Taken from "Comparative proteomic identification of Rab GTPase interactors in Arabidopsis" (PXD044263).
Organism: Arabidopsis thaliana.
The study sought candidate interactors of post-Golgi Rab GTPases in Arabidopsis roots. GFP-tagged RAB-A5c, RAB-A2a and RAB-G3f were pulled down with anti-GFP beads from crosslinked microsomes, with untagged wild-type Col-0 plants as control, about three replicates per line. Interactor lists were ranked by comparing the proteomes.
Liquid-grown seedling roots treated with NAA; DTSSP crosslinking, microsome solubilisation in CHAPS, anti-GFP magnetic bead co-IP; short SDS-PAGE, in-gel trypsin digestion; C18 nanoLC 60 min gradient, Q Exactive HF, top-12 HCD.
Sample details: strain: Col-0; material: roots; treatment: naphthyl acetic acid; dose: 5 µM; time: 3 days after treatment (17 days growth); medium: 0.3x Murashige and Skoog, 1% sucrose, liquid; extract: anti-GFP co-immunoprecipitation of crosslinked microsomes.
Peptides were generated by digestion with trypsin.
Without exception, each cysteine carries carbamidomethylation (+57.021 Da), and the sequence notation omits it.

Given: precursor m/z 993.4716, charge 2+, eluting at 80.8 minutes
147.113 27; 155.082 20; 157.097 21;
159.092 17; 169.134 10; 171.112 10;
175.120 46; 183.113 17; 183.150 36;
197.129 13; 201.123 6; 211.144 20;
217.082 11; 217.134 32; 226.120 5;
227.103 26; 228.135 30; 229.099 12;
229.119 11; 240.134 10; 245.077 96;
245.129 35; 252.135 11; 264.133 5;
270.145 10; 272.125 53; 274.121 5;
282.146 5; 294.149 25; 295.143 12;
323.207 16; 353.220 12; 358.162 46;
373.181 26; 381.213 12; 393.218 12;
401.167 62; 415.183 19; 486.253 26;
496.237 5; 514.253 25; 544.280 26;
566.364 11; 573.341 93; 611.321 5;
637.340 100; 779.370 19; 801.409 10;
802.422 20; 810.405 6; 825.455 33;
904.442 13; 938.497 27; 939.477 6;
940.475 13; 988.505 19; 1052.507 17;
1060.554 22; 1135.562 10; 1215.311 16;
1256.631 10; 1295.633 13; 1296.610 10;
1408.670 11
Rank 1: GVDEIICFSVNDPFVM(+15.99)K 99%
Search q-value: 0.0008
Organism: Arabidopsis thaliana
Peaks accounted for: y_5 at 637.34 | y_5-CH4SO at 573.34 | b_4 at 401.17 | b_3 at 272.13 | int(DEI) at 358.16 | y_1 at 147.11 | a_5 at 486.25 | y_2 at 294.15 | b_5 at 514.25 | b_2 at 157.10 | y_9 at 1052.51 | y_3 at 393.22 | b_5-H2O at 496.24